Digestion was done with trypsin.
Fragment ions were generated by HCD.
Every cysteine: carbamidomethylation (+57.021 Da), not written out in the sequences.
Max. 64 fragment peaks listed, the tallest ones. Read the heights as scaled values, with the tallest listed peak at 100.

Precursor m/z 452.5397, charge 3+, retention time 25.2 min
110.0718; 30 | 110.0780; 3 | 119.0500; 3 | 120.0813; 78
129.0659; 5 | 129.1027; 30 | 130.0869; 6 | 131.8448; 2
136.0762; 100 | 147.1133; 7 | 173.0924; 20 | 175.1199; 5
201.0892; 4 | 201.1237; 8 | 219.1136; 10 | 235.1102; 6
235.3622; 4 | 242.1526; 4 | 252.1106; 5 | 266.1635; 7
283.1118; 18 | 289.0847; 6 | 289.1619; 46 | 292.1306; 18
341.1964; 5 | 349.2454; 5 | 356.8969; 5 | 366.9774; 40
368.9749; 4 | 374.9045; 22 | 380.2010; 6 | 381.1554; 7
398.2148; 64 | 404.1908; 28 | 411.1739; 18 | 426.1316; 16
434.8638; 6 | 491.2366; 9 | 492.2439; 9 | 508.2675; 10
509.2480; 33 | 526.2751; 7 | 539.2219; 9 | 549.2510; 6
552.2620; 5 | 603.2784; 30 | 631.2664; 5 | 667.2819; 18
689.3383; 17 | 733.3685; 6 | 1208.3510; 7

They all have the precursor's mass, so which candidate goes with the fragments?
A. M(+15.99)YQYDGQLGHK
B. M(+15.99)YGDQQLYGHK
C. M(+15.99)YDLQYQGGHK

C, M(+15.99)YDLQYQGGHK. Compare the matched b and y ions: 2 for A, 2 for B and 8 for C.

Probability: 0.99
Fragment matches: 110.0718 [Imm-H]; 129.1027 [y1-H2O]; 130.0869 [y1-NH3]; 136.0762 [Imm-Y]; 147.1133 [y1]; 242.1526 [int LQ]; 252.1106 [int GGH]; 266.1635 [y2-H2O]; 283.1118 [a2]; 292.1306 [int QY]; 341.1964 [y3]; 398.2148 [y4]; 426.1316 [b3]; 509.2480 [y5-NH3]; 526.2751 [y5]; 539.2219 [b4]; 603.2784 [b5-CH4SO]; 667.2819 [b5]; 689.3383 [y6]